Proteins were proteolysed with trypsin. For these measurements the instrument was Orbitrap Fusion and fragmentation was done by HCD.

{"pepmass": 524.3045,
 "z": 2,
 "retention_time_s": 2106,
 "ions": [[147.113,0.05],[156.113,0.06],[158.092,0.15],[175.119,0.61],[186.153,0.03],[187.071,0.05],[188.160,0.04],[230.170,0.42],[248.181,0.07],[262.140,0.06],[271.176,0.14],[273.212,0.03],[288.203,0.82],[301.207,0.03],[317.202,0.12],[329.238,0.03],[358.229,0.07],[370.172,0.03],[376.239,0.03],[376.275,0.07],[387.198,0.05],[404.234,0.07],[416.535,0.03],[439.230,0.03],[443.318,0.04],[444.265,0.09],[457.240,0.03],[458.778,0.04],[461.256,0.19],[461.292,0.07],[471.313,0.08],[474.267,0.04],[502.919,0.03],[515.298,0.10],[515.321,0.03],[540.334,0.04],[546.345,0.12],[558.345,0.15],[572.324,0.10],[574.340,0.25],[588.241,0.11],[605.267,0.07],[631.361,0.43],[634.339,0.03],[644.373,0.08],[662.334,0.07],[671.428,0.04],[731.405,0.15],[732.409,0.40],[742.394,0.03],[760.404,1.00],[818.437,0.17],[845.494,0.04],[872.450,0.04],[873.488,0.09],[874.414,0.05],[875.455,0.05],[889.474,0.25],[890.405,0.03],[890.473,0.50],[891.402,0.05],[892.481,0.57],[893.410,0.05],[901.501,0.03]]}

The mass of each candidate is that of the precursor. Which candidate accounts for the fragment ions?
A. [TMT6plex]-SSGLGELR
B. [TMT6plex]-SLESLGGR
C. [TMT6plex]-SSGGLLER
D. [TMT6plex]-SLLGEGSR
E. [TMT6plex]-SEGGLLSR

Best fit: A

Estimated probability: 99%
Fragment matches:
- y1 +R, 175.119
- y2 +L, 288.203
- y4 +GE, 474.267
- y6 +GL, 644.373
- y7 +S, 731.405
- b1 +[TMT6plex]-S, 317.202
- b2 +S, 404.234
- b3 +G, 461.256
- b4 +L, 574.340
- b5 +G, 631.361
- b6 +E, 760.404
- b7 +L, 873.488
- y1-NH3, 158.092
- y2-NH3, 271.176
- y4-NH3, 457.240
- b6-H2O, 742.394
- a2, 376.239
- a4, 546.345
- a6, 732.409
- a7, 845.494
- parent-H2O²⁺, 515.298
- internal GE, 187.071
- whole tag, 230.170